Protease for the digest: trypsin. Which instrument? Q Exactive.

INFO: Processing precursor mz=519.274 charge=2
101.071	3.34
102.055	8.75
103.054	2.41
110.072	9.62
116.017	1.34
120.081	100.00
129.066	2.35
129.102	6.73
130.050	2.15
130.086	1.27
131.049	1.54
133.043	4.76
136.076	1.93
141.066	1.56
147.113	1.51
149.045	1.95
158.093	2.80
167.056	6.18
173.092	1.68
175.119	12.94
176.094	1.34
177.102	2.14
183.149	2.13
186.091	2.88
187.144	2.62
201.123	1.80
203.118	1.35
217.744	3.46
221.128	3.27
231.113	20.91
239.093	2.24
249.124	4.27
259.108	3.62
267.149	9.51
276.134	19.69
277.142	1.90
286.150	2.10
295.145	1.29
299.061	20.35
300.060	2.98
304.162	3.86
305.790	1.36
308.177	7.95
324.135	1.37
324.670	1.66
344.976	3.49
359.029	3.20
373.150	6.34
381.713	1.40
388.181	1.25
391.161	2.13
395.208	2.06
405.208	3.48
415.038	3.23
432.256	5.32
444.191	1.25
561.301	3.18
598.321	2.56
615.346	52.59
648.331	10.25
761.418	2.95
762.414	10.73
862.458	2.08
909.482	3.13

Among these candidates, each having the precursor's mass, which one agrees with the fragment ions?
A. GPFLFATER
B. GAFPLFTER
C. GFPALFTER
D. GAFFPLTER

D (GAFFPLTER). Compare the matched b and y ions: 3 for A, 8 for B, 3 for C and 10 for D.

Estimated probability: 0.99
Assignments: [(120.081, "immonium F"), (615.346, "y(5)"), (276.134, "b(3)"), (175.119, "y(1)"), (762.414, "y(6)"), (267.149, "internal FF-CO"), (102.055, "immonium E"), (308.177, "y(5)²⁺"), (304.162, "y(2)"), (405.208, "y(3)"), (101.071, "a(2)"), (909.482, "y(7)"), (158.093, "y(1)-NH3"), (598.321, "y(5)-NH3"), (129.066, "b(2)"), (286.150, "y(2)-H2O"), (381.713, "y(6)²⁺"), (295.145, "internal FF"), (388.181, "y(3)-NH3")]